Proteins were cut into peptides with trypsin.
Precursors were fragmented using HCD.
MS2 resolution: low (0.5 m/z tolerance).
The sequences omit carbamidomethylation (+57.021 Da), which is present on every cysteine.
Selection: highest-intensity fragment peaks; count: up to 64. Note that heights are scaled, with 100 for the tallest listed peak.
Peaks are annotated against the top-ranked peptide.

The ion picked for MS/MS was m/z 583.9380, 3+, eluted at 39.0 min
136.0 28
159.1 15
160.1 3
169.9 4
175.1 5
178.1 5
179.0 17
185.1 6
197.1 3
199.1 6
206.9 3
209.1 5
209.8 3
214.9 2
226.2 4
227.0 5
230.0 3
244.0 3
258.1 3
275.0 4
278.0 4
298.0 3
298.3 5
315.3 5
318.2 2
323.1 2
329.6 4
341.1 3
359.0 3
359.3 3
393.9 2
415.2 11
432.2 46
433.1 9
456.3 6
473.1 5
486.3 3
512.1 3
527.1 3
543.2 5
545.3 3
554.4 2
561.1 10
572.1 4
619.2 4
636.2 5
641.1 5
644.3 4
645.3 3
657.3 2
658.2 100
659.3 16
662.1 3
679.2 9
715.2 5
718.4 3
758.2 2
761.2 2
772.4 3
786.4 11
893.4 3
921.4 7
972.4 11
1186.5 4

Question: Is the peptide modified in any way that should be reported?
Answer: Yes, the peptide carries carbamylation on the N-terminus.

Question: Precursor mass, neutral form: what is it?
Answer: Applying (m/z − 1.00728) × 3 yields 1748.792 Da.

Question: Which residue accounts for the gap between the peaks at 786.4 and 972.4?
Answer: A residue mass of 186.1, that of tryptophan (W), matches the observed gap of 186.0.

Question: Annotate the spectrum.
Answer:
175.1 y1 +R
432.2 y3 +PC
561.1 y4 +E
658.2 y5 +P
329.6 y5++
786.4 y6 +K
972.4 y7 +W
1186.5 y9 +DV
715.2 y11++ +DK
772.4 y12++ +N
206.9 b1 +[+43.0058]-Y
679.2 b5
415.2 y3-NH3
543.2 y4-H2O
662.1 b5-NH3
761.2 b6-NH3
179.0 a1
136.0 Y immonium
159.1 W immonium
433.1 y3 13C
659.3 y5 13C

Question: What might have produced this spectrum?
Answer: [+43.0058]-YNDKDVWKPEPCR, highly likely, 90%

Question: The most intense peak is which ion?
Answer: At m/z 658.2: y5, corresponding to the last 5 residues (PEPCR), charge 1+.

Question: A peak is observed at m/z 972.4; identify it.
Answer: The ion y7 gives the peak at m/z 972.4; it corresponds to the last 7 residues (WKPEPCR), charge 1+.

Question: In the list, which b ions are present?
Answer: b1 and b5.